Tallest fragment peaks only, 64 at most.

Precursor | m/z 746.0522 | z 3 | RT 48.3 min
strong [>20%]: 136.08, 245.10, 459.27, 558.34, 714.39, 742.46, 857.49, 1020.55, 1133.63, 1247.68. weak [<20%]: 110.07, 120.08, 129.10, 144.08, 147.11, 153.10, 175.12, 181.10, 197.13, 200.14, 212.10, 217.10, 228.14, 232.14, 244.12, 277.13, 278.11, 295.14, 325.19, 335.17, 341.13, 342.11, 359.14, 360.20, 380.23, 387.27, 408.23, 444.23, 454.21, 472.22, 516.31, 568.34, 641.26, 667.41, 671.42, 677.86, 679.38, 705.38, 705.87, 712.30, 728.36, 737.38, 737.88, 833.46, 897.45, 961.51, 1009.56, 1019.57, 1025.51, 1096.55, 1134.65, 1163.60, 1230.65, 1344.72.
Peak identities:
| m/z | ion |
|---|---|
| 175.12 | y1 |
| 387.27 | y3 |
| 516.31 | y4 |
| 679.38 | y5 |
| 897.45 | y7 |
| 1025.51 | y9 |
| 1096.55 | y10 |
| 568.34 | b6 |
| 667.41 | b7 |
| 1009.56 | b11 |
| 705.87 | b16^2+ |
| 833.46 | y7-CH4SO |
| 961.51 | y9-CH4SO |
| 136.08 | Y immonium |
Top candidate: KVSGPVVVADGMAGAAM[Oxidation]YELVR (probable, 90%)
Mods: oxidation on M17 | Molecular formula: C97H162N26O30S2 | Mass error: -2.0 ppm | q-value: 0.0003

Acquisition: Cleaved with trypsin. The fragmentation method was HCD.